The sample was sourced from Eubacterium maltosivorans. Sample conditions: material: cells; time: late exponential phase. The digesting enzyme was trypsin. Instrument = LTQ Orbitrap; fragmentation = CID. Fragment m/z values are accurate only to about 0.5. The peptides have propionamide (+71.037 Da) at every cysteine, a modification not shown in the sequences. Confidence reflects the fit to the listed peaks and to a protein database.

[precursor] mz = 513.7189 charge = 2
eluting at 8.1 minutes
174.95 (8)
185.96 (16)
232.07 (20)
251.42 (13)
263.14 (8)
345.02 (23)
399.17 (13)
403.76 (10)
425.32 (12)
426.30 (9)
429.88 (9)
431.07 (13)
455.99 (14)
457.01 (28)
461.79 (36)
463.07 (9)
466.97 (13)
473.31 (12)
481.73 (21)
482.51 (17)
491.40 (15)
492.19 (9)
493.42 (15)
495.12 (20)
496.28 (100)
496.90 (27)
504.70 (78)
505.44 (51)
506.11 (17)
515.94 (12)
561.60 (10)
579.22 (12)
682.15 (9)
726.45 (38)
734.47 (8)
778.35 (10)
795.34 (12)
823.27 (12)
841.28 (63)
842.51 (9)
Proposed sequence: NADM(+15.99)SM(+15.99)LGR, probability 99%
Chemical formula: C38H67N13O16S2 | Calculated mass: 1025.4270 Da | Precursor error: -3.7 ppm | Share of listed intensity explained: 38% | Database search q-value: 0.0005 | Species: Eubacterium maltosivorans
Matched peaks: 174.95: y1; 185.96: b2; 232.07: y2; 345.02: y3; 431.07: b4-NH3; 492.19: y4; 504.70: p-H2O++; 579.22: y5; 682.15: b6; 726.45: y6; 795.34: b7; 823.27: y7-H2O; 841.28: y7